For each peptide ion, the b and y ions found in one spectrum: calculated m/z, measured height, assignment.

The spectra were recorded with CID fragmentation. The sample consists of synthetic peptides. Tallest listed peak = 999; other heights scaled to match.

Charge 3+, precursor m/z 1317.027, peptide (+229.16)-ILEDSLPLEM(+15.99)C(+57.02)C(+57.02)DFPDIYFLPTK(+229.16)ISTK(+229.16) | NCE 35
• 456.338 33 <b2>
• 477.323 33 <y2>
• 517.852 16 <y5(2+)>
• 564.355 82 <y3>
• 585.381 82 <b3>
• 616.903 262 <y7(2+)>
• 673.445 98 <y8(2+)>
• 677.440 65 <y4>
• 700.408 393 <b4>
• 746.979 82 <y9(2+)>
• 787.440 246 <b5>
• 828.510 131 <y10(2+)>
• 885.052 328 <y11(2+)>
• 900.524 720 <b6>
• 942.566 33 <y12(2+)>
• 991.092 246 <y13(2+)>
• 997.577 33 <b7>
• 1034.697 33 <y5>
• 1064.627 524 <y14(2+)>
• 1110.661 131 <b8>
• 1122.140 49 <y15(2+)>
• 1135.745 49 <y6>
• 1202.155 65 <y16(2+)>
• 1232.798 999 <y7>
• 1239.703 229 <b9>
• 1282.171 131 <y17(2+)>
• 1345.882 246 <y8>
• 1355.688 65 <y18(2+)>
• 1386.739 82 <b10>
• 1420.210 33 <y19(2+)>
• 1476.752 33 <y20(2+)>
• 1492.950 426 <y9>
• 1525.278 393 <y21(2+)>
• 1546.769 49 <b11>
• 1581.820 82 <y22(2+)>
• 1625.336 491 <y23(2+)>
• 1636.820 49 <b23(2+)>
• 1656.014 246 <y10>
• 1682.850 115 <y24(2+)>
• 1693.362 98 <b24(2+)>
• 1706.800 49 <b12>
• 1736.878 33 <b25(2+)>
• 1747.371 16 <y25(2+)>
• 1769.098 82 <y11>
• 1787.402 16 <b26(2+)>
• 1803.913 115 <y26(2+)>
• 1821.827 295 <b13>
• 1884.125 33 <y12>
• 1968.895 246 <b14>
• 1981.177 213 <y13>

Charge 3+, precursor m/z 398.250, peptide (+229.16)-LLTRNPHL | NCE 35
• 132.102 50 <y1>
• 269.161 20 <y2>
• 343.254 20 <b1>
• 357.247 70 <b4(2+)>
• 366.214 40 <y3>
• 369.206 30 <y6(2+)>
• 414.269 160 <b5(2+)>
• 456.338 20 <b2>
• 462.795 420 <b6(2+)>
• 531.325 999 <b7(2+)>

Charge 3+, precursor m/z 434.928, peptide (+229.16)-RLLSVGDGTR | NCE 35
• 175.119 60 <y1>
• 193.639 30 <b1(2+)>
• 250.181 10 <b2(2+)>
• 306.723 10 <b3(2+)>
• 333.188 380 <y3>
• 350.239 50 <b4(2+)>
• 386.271 50 <b1>
• 399.774 40 <b5(2+)>
• 402.714 10 <y8(2+)>
• 428.284 20 <b6(2+)>
• 448.215 20 <y4>
• 485.798 999 <b7(2+)>
• 505.237 170 <y5>
• 514.309 90 <b8(2+)>
• 564.832 130 <b9(2+)>
• 604.305 40 <y6>
• 691.337 30 <y7>

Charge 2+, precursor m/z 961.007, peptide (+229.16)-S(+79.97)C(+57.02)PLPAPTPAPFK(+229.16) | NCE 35
• 376.276 390 <y1>
• 397.169 100 <b1>
• 445.271 20 <y6(2+)>
• 493.797 30 <y7(2+)>
• 523.344 30 <y2>
• 529.316 30 <y8(2+)>
• 557.199 100 <b2>
• 577.842 50 <y9(2+)>
• 620.397 669 <y3>
• 634.384 40 <y10(2+)>
• 654.252 30 <b3>
• 682.911 60 <y11(2+)>
• 691.434 120 <y4>
• 762.926 50 <y12(2+)>
• 767.336 539 <b4>
• 788.487 849 <y5>
• 864.389 60 <b5>
• 889.534 90 <y6>
• 935.426 609 <b6>
• 986.587 919 <y7>
• 1032.479 20 <b7>
• 1057.624 80 <y8>
• 1133.526 60 <b8>
• 1154.677 999 <y9>
• 1230.579 30 <b9>
• 1267.761 40 <y10>
• 1301.616 160 <b10>
• 1364.814 380 <y11>
• 1524.845 140 <y12>
• 1545.737 100 <b12>